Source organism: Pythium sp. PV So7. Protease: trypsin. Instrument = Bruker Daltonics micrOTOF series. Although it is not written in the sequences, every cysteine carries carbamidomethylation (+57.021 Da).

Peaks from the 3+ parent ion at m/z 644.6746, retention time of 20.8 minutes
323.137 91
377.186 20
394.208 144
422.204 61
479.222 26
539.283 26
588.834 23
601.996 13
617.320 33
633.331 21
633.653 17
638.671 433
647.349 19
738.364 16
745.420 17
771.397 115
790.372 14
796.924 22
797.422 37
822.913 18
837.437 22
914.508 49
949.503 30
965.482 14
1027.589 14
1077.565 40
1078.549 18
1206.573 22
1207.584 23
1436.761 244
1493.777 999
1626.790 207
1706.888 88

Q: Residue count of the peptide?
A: Residues: 18.

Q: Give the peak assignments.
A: y(5) at 617.320, y(6) at 745.420, y(8) at 949.503, y(10) at 1077.565, y(10)++ at 539.283, y(11)++ at 588.834, y(13) at 1436.761, y(14) at 1493.777, y(15)++ at 796.924, y(16) at 1706.888, b(16)++ at 822.913, b(3)-NH3 at 323.137, b(4)-NH3 at 422.204, b(5)-NH3 at 479.222, b(7)-H2O at 738.364, b(8)-H2O at 837.437, b(10)-H2O at 965.482, b(16)-H2O at 1626.790, precursor-H2O+++ at 638.671, y(15)++ M+1 at 797.422

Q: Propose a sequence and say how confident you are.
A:
1. QPNVGPYVGAGFKDVDIR - very strong

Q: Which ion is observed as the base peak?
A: It is y(14) at m/z 1493.777: the last 14 residues (GPYVGAGFKDVDIR), charge 1+.

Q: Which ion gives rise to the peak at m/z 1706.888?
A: m/z 1706.888: y(16), the last 16 residues (NVGPYVGAGFKDVDIR), charge 1+.

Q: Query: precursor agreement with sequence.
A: The computed m/z is 644.6706; the error is therefore +6.1 ppm.